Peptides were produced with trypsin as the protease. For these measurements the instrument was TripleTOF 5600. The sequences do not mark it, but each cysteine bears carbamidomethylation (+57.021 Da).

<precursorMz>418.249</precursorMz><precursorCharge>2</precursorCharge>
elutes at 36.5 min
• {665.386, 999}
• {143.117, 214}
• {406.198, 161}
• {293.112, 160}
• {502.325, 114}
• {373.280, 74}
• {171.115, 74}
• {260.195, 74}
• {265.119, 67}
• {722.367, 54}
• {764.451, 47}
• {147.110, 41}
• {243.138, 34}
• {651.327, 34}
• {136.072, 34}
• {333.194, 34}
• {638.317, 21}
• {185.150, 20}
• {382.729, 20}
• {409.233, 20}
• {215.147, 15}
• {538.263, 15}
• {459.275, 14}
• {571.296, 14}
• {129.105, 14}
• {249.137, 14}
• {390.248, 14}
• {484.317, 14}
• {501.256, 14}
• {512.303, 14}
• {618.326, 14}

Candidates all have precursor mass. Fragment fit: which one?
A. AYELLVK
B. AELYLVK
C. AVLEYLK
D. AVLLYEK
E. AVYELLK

AVYELLK (E).

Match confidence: 99%
Peak identities: 147.110 [y1] | 260.195 [y2] | 373.280 [y3] | 502.325 [y4] | 665.386 [y5] | 333.194 [y5++] | 764.451 [y6] | 382.729 [y6++] | 171.115 [b2] | 484.317 [y4-H2O] | 143.117 [a2] | 293.112 [int YE] | 406.198 [int YEL]